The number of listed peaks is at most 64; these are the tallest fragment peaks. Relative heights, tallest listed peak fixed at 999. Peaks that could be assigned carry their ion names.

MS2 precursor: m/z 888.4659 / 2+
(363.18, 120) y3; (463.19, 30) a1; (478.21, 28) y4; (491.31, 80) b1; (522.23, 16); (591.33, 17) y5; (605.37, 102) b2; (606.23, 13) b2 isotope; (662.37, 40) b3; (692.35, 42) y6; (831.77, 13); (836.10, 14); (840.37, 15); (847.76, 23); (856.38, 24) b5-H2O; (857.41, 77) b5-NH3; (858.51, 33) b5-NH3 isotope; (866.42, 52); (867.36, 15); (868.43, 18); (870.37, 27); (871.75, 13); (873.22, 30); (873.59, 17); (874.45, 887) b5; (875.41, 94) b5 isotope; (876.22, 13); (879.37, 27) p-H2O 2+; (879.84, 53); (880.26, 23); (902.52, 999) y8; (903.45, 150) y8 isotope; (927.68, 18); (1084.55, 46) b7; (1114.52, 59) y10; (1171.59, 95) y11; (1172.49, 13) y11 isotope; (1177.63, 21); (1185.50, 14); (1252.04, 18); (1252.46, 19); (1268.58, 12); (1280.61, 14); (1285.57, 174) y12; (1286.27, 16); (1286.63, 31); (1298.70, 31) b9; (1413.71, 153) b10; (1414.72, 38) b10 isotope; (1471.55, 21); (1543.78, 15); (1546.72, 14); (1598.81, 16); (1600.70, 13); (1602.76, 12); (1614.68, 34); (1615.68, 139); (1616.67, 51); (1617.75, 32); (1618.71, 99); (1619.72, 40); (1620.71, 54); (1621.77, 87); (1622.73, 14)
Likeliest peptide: [+304.2071]-WNGPDPLTIDTSR, probability 0.99
Modified residues: a TMTpro tag on the N-terminus | Monoisotopic mass: 1774.9175 Da | Precursor error: -0.1 ppm | Bond coverage: 8 of 12 | Protein's organism: Streptomyces formicae | Precursor neutral mass: 1774.917 Da | Residues the ladder does not order: P4-D5, P6-L7, T11-R13

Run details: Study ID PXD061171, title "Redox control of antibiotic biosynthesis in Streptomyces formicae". Species of origin: Streptomyces formicae. Cleaved with trypsin. Spectra from Orbitrap Eclipse, fragmentation method CID. The fragment scans are low resolution (about ±0.5 m/z).